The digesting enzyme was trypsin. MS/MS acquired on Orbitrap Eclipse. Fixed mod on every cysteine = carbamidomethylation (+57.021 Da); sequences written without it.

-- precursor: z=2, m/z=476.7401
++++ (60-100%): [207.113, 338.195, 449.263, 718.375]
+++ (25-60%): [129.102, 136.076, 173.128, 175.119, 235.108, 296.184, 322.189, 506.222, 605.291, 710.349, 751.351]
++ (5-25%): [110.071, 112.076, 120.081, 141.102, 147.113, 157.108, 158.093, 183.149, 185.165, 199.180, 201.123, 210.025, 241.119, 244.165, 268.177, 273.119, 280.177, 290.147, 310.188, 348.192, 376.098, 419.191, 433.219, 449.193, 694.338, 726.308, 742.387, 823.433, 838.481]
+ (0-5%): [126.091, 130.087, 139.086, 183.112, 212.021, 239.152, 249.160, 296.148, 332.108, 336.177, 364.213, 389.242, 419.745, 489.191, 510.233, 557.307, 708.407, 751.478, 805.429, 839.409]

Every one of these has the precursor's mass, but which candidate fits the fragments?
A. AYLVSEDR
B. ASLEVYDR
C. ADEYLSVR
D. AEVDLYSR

The answer is A, AYLVSEDR. Count the b and y ions that match: 8 for A, 2 for B, 1 for C and 1 for D.

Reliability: very strong, 99%
Fragment assignments:
mz,ion
136.08,Y immonium
157.11,y1-H2O
158.09,y1-NH3
175.12,y1
207.11,a2
235.11,b2
273.12,y2-NH3
290.15,y2
332.11,SED internal
348.19,b3
419.19,y3
489.19,y4-NH3
506.22,y4
605.29,y5
718.38,y6